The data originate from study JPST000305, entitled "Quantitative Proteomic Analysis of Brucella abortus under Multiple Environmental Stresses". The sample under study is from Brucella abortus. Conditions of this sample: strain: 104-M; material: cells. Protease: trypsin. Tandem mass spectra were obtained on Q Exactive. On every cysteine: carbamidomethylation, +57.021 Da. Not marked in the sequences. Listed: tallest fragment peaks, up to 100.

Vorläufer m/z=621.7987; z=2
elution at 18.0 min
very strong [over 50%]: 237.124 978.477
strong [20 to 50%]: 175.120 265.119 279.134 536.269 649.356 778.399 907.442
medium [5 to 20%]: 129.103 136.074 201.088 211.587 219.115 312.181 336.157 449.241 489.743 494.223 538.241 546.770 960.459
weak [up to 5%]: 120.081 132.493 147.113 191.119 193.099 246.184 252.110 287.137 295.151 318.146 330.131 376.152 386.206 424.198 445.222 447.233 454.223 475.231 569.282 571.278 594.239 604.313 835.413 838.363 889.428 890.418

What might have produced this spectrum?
{"TYAEEISHHR": 0.99}

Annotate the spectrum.
237.124: a2, 978.477: y8, 265.119: b2, 907.442: y7, 536.269: y4, 778.399: y6, 175.120: y1, 649.356: y5, 489.743: y8^2, 336.157: b3, 136.074: Imm-Y, 312.181: y2, 449.241: y3, 201.088: int AE, 960.459: y8-H2O, 571.278: y9^2, 454.223: y7^2, 594.239: b5, 330.131: int AEE, 890.418: y7-NH3, 445.222: y7-H2O^2, 295.151: y2-NH3, 889.428: y7-H2O, 318.146: b3-H2O